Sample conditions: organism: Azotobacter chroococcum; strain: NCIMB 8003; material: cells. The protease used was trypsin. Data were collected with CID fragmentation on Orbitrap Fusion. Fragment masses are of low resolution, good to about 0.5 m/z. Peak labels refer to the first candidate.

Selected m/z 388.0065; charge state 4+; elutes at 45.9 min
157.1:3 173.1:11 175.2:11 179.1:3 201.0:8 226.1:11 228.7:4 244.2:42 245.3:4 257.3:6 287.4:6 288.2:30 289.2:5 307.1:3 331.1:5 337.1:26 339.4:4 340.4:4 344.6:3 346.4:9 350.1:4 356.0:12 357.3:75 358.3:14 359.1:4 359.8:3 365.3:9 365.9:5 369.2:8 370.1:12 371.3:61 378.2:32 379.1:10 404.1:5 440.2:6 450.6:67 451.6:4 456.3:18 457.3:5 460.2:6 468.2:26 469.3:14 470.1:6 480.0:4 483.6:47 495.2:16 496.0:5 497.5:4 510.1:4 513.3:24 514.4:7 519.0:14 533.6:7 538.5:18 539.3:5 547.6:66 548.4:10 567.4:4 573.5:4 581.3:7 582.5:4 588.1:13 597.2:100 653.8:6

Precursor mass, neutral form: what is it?
The value is 1547.997 Da, the product of (m/z − 1.00728) and 4.

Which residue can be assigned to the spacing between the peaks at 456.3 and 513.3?
The residue matching the gap of 57.0 is glycine (G), residue mass 57.0.

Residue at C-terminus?
The residue is lysine (K).

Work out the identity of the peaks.
mz,ion
244.2,y2 +PK
456.3,y4 +VL
513.3,y5 +G
371.3,y7^2 +EV
450.6,y12^3
483.6,y13^3 +V
201.0,b2 +TV
567.4,b5 +RPL
519.0,b9^2
346.4,b9^3
547.6,b10^2 +G
226.1,y2-H2O
538.5,b10-H2O^2
173.1,a2
357.3,y3 or b3
588.1,b11-H2O^2 or y11-H2O^2
597.2,y11^2 or b11^2
457.3,y4 iso1
514.4,y5 iso1

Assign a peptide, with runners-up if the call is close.
TVRPLKIEVGVLPK (almost certain)

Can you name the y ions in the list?
y2, y4, y5, y7, y12 and y13.